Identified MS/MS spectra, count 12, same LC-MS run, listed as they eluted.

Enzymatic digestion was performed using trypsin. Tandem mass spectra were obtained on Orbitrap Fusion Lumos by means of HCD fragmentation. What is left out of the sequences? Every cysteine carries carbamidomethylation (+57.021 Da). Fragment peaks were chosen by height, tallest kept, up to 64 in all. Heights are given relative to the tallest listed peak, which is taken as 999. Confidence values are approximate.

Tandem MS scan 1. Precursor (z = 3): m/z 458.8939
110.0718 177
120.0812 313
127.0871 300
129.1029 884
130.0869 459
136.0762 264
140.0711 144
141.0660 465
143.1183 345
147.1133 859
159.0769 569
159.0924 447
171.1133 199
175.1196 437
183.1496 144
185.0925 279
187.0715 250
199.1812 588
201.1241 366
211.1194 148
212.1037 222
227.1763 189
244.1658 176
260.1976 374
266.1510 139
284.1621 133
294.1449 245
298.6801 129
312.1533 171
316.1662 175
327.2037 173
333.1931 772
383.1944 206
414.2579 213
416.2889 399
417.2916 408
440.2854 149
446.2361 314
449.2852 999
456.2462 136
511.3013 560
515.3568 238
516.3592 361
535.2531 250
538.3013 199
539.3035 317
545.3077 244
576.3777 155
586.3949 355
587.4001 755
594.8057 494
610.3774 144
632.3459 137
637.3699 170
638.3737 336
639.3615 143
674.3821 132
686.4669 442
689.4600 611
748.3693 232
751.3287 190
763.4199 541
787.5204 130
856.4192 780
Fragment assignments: 147.1133 y1 +K; 333.1931 y2 +W; 535.2531 y4 +SD; 751.3287 y6 +SE; 594.8057 y10++; 187.0715 b2 +GE; 129.1029 y1-H2O; 130.0869 y1-NH3; 316.1662 y2-NH3; 159.0769 a2; 159.0924 immonium W
Candidates, best first:
1) GEARPLSESDWK | 90%
Chemical formula: C59H91N17O21 | Calculated mass: 1373.6575 Da

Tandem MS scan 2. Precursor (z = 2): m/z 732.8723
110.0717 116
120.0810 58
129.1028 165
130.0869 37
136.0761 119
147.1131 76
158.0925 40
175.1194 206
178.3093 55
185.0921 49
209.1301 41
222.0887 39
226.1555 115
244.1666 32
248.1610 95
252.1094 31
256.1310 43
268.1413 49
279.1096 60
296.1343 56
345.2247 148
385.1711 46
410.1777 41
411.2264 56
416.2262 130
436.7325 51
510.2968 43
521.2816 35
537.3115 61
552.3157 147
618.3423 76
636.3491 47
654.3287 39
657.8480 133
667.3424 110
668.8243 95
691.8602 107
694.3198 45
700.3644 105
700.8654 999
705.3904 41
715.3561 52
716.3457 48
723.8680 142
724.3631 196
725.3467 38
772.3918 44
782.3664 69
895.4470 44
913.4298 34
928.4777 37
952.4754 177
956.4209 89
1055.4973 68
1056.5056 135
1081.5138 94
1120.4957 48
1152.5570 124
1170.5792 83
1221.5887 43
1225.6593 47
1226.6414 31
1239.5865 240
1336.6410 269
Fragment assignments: 175.1194 y1 +R; 552.3157 y4 +ITY; 667.3424 y5 +D; 782.3664 y6 +D; 895.4470 y7 +L; 952.4754 y8 +G; 1081.5138 y9 +E; 1152.5570 y10 +A; 1239.5865 y11 +S; 1336.6410 y12 +P; 668.8243 y12++; 226.1555 b2 +KP; 913.4298 b9; 158.0925 y1-NH3; 209.1301 b2-NH3; 723.8680 precursor-H2O++; 724.3631 precursor-NH3++; 256.1310 int PSA; 385.1711 int PSAE; 136.0761 immonium Y
Candidates, best first:
1) KPSAEGLDDITYR | 99%
Chemical formula: C63H101N17O23 | Calculated mass: 1463.7256 Da

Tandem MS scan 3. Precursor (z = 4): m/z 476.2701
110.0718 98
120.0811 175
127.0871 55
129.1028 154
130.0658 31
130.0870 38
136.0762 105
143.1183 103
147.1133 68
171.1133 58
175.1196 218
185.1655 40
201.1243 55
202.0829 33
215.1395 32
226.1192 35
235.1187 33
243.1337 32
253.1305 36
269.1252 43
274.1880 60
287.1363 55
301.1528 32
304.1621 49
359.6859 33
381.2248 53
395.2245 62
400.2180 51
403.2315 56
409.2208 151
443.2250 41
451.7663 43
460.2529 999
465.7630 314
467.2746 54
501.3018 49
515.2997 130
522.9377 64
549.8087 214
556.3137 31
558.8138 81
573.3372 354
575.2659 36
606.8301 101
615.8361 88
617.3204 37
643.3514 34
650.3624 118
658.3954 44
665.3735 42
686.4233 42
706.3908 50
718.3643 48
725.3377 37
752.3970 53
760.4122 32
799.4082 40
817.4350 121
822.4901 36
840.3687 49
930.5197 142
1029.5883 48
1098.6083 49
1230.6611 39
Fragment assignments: 175.1196 y1 +R; 304.1621 y2 +E; 403.2315 y3 +V; 460.2529 y4 +G; 573.3372 y5 +I; 171.1133 b2 +AV; 617.3204 b6; 718.3643 b7 +T; 359.6859 b7++; 817.4350 b8 +V; 409.2208 b8++; 930.5197 b9 +L; 465.7630 b9++; 1029.5883 b10 +V; 515.2997 b10++; 558.8138 b11++ +S; 1230.6611 b12 +N; 615.8361 b12++; 665.3735 b13++ +V; 287.1363 y2-NH3; 443.2250 y4-NH3; 556.3137 y5-NH3; 400.2180 b8-H2O++; 1098.6083 b11-H2O; 549.8087 b11-H2O++; 606.8301 b12-H2O++; 143.1183 a2; 201.1243 int VT; 202.0829 int SN; 301.1528 int VSN; 110.0718 immonium H
Candidates, best first:
1) AVTAHHTVLVSNVIGVER | 99%
Chemical formula: C83H140N26O25 | Calculated mass: 1901.0483 Da

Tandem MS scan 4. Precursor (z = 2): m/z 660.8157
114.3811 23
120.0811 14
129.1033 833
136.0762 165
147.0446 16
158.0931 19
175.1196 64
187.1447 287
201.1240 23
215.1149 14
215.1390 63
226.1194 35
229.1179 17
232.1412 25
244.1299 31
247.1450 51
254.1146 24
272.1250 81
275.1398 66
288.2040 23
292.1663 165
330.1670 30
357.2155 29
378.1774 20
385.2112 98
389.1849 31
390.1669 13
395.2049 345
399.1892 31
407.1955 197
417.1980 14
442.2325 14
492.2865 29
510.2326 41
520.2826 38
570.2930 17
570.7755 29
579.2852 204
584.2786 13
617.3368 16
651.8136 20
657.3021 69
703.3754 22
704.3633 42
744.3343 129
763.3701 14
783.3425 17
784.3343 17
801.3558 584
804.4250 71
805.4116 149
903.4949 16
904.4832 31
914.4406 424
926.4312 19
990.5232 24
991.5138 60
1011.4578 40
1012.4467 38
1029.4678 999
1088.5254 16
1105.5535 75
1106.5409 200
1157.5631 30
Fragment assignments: 175.1196 y1 +R; 232.1412 y2 +G; 395.2049 y3 +Y; 510.2326 y4 +D; 657.3021 y5 +F; 744.3343 y6 +S; 801.3558 y7 +G; 914.4406 y8 +I; 1029.4678 y9 +D; 1157.5631 y10 +K; 579.2852 y10++; 292.1663 b2 +YK; 407.1955 b3 +D; 520.2826 b4 +I; 926.4312 b8; 158.0931 y1-NH3; 215.1149 y2-NH3; 378.1774 y3-NH3; 783.3425 y7-H2O; 784.3343 y7-NH3; 1011.4578 y9-H2O; 1012.4467 y9-NH3; 570.7755 y10-NH3++; 275.1398 b2-NH3; 389.1849 b3-H2O; 390.1669 b3-NH3; 492.2865 a4; 651.8136 precursor-H2O++; 201.1240 int DI-CO; 229.1179 int DI; 244.1299 int KD; 357.2155 int KDI; 120.0811 immonium F; 136.0762 immonium Y
Candidates, best first:
1) YKDIGSFDYGR | 99%
Chemical formula: C60H85N15O19 | Calculated mass: 1319.6146 Da

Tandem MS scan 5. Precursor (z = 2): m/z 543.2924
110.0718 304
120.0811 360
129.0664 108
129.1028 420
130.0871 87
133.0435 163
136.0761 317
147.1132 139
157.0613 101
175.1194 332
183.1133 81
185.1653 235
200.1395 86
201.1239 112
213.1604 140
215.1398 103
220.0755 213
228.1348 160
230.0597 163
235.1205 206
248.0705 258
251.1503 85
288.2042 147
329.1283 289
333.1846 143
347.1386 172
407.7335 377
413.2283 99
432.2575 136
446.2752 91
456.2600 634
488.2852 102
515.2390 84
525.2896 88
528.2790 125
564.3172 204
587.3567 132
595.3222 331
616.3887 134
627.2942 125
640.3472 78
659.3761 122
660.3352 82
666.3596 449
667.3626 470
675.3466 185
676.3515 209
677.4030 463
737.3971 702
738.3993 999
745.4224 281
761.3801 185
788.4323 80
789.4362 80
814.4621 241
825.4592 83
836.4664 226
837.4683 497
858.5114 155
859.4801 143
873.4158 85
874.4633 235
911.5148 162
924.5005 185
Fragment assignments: 175.1194 y1 +R; 564.3172 y4 +ELF; 677.4030 y5 +L; 814.4621 y6 +H; 407.7335 y6++; 911.5148 y7 +P; 456.2600 y7++; 157.0613 b2-H2O; 110.0718 immonium H; 120.0811 immonium F
Candidates, best first:
1) SSPHLELFR | 99%
Chemical formula: C49H76N14O14 | Calculated mass: 1084.5665 Da
Apparently also in the isolation window: CSVAAYVSAR (2+, m/z 542.26): 248.0705 b2; 347.1386 b3; 432.2575 y4; 595.3222 y5; 666.3596 y6; 737.3971 y7; 836.4664 y8

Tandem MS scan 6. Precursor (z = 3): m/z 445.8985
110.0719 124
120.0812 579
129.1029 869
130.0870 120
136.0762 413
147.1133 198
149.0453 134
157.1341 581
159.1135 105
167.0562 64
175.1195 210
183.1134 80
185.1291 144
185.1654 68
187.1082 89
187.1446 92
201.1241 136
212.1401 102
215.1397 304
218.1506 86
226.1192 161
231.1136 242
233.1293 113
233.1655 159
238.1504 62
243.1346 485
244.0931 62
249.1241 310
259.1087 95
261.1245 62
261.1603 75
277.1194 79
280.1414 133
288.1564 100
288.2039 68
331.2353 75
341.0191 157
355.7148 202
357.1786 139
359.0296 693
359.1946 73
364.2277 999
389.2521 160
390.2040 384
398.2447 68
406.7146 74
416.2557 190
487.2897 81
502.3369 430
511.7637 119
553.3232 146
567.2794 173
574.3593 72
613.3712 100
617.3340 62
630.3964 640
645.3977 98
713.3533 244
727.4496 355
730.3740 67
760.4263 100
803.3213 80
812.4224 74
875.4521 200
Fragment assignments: 147.1133 y1 +K; 218.1506 y2 +A; 331.2353 y3 +L; 574.3593 y5 +KD; 645.3977 y6 +A; 760.4263 y7 +D; 875.4521 y8 +D; 511.7637 y9++ +F; 185.1291 b2 +AL; 129.1029 y1-H2O; 130.0870 y1-NH3; 201.1241 y2-NH3; 567.2794 y10-H2O++; 157.1341 a2; 390.2040 int LEF; 120.0812 immonium F
Candidates, best first:
1) ALEFDDAKDLAK | 99%
Chemical formula: C59H94N14O21 | Calculated mass: 1334.6718 Da

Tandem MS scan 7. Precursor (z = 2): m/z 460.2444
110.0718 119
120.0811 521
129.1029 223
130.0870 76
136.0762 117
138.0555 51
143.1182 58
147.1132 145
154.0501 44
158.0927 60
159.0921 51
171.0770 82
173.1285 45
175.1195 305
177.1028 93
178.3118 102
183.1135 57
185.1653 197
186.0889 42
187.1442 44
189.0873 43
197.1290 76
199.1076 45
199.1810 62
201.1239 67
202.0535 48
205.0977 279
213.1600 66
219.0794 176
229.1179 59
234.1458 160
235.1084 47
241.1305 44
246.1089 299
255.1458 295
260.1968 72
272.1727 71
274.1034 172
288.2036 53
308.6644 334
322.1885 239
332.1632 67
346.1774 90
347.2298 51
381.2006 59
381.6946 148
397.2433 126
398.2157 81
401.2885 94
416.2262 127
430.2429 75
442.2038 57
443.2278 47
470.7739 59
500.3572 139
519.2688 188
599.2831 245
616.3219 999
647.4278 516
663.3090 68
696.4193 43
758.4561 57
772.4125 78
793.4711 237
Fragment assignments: 175.1195 y1 +R; 519.2688 y4 +GTW; 616.3219 y5 +P; 308.6644 y5++; 772.4125 y7 +GV; 205.0977 b2 +FG; 158.0927 y1-NH3; 177.1028 a2; 120.0811 immonium F; 159.0921 immonium W
Candidates, best first:
1) FGVPGTWR | 99%
Chemical formula: C44H62N12O10 | Calculated mass: 918.4712 Da

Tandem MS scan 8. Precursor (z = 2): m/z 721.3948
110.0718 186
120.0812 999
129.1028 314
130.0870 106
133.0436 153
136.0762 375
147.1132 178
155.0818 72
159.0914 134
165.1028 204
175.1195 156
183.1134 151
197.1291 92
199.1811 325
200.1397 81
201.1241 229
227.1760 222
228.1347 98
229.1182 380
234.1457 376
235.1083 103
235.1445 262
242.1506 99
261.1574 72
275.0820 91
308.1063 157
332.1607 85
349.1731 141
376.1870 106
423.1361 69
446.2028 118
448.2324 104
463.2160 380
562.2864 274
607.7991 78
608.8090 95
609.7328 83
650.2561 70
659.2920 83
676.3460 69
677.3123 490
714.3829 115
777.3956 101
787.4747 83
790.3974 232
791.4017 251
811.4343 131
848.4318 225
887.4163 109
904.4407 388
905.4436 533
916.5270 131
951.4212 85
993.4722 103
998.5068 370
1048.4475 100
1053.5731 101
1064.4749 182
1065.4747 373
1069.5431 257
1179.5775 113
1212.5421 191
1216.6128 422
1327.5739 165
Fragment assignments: 175.1195 y1 +R; 787.4747 y7; 1053.5731 y9 +HE; 242.1506 b3 +AAV; 110.0718 immonium H; 120.0812 immonium F
Candidates, best first:
1) AAVFHEGLSIIER | 90%
Chemical formula: C65H104N18O19 | Calculated mass: 1440.7725 Da
Apparently also in the isolation window: LDFCNLDVNDSK (2+, m/z 720.33): 147.1132 y1; 229.1182 b2; 234.1457 y2; 349.1731 y3; 376.1870 b3; 463.2160 y4; 562.2864 y5; 677.3123 y6; 790.3974 y7; 904.4407 y8; 1064.4749 y9

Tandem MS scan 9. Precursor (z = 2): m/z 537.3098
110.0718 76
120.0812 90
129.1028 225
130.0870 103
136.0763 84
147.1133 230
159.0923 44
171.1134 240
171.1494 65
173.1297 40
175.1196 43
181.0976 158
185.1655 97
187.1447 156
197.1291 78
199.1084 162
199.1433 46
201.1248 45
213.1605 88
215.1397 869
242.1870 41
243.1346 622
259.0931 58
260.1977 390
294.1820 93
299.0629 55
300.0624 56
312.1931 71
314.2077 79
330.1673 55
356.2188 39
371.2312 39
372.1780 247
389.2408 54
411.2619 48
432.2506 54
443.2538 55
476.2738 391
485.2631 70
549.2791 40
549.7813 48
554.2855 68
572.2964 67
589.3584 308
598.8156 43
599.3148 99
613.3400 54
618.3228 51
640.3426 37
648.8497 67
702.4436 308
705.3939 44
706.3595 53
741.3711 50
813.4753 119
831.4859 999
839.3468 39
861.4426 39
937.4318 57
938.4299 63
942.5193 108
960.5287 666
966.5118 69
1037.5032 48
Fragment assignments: 147.1133 y1 +K; 260.1977 y2 +L; 389.2408 y3 +E; 476.2738 y4 +S; 589.3584 y5 +I; 702.4436 y6 +L; 831.4859 y7 +E; 960.5287 y8 +E; 243.1346 b2 +IE; 372.1780 b3 +E; 485.2631 b4 +L; 129.1028 y1-H2O; 130.0870 y1-NH3; 242.1870 y2-H2O; 371.2312 y3-H2O; 813.4753 y7-H2O; 942.5193 y8-H2O; 215.1397 a2; 173.1297 int IS-CO; 201.1248 int IS; 259.0931 int EE; 314.2077 int LIS; 330.1673 int ISE; 356.2188 int ELI; 443.2538 int ELIS
Candidates, best first:
1) IEELISELK | 99%
Chemical formula: C48H84N10O17 | Calculated mass: 1072.6016 Da

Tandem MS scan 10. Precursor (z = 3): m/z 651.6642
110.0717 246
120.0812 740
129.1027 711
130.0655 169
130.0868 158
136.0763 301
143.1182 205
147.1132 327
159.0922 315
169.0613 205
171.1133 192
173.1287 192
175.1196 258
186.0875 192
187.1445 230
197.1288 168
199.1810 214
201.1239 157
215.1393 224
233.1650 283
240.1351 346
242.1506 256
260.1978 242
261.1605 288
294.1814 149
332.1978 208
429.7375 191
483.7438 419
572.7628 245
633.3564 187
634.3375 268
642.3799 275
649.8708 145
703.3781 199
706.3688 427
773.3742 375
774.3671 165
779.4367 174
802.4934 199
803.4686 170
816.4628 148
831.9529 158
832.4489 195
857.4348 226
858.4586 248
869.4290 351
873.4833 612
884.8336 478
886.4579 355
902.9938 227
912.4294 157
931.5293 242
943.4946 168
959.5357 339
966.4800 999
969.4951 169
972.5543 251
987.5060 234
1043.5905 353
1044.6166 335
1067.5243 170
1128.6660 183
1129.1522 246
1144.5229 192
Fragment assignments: 147.1132 y1 +K; 260.1978 y2 +L; 706.3688 y6; 869.4290 y7 +Y; 966.4800 y8 +P; 483.7438 y8++; 1067.5243 y9 +T; 773.3742 b6; 886.4579 b7 +L; 987.5060 b8 +T; 129.1027 y1-H2O; 130.0868 y1-NH3; 969.4951 b8-H2O; 858.4586 a7; 120.0812 immonium F; 136.0763 immonium Y; 159.0922 immonium W
Candidates, best first:
1) FGREPWLTPYTDETLK | 90%
Chemical formula: C91H133N21O27 | Calculated mass: 1951.9680 Da

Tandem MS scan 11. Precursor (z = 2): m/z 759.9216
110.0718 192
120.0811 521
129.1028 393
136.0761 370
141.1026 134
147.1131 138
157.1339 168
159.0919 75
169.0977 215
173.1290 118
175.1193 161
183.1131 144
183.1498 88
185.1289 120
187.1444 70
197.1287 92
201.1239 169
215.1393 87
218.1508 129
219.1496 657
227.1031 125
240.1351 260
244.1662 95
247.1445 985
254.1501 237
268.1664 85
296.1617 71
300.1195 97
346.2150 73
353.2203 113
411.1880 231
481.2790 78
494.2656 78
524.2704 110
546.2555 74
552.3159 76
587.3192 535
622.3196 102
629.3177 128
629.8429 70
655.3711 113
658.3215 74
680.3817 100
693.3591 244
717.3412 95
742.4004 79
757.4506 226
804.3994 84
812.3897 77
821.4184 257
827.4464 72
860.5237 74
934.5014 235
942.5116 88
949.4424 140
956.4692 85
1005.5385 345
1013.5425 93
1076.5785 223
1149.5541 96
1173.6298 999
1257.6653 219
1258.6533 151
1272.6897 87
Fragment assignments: 147.1131 y1 +K; 218.1508 y2 +A; 494.2656 y4 +FE; 622.3196 y5 +Q; 693.3591 y6 +A; 821.4184 y7 +Q; 934.5014 y8 +L; 1005.5385 y9 +A; 1076.5785 y10 +A; 1173.6298 y11 +P; 587.3192 y11++; 1272.6897 y12 +V; 247.1445 b2 +VF; 346.2150 b3 +V; 129.1028 y1-H2O; 201.1239 y2-NH3; 219.1496 a2; 141.1026 int PA-CO; 157.1339 int AL-CO; 169.0977 int PA; 185.1289 int AL; 197.1287 int VP; 240.1351 int PAA; 268.1664 int VPA; 353.2203 int PAAL; 481.2790 int PAALQ; 552.3159 int PAALQA; 120.0811 immonium F
Candidates, best first:
1) VFVPAALQAQFEAK | 99%
Chemical formula: C72H111N17O19 | Calculated mass: 1517.8242 Da

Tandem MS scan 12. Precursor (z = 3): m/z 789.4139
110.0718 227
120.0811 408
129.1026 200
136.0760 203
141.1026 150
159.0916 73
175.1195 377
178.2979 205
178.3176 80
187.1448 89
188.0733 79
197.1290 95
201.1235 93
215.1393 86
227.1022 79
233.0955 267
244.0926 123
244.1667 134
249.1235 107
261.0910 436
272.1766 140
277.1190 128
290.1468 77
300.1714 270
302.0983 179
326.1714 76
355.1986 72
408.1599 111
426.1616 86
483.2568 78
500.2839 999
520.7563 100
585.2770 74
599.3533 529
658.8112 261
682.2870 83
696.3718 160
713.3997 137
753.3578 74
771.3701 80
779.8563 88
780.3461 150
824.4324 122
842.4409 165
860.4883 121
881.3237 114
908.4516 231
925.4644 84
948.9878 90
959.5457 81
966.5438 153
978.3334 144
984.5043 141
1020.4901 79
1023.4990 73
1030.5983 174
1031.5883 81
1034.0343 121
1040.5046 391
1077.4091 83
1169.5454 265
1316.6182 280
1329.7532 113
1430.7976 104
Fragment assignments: 175.1195 y1 +R; 860.4883 y7; 959.5457 y8 +V; 1030.5983 y9 +A; 1329.7532 y12 +GEI; 1430.7976 y13 +T; 948.9878 y17++; 984.5043 y18++ +A; 1034.0343 y19++ +V; 300.1714 b2 +LW; 272.1766 a2; 136.0760 immonium Y; 159.0916 immonium W
Candidates, best first:
1) LWVASTDYTGEIAVSDEILKR | 90%
Chemical formula: C106H168N26O35 | Calculated mass: 2365.2165 Da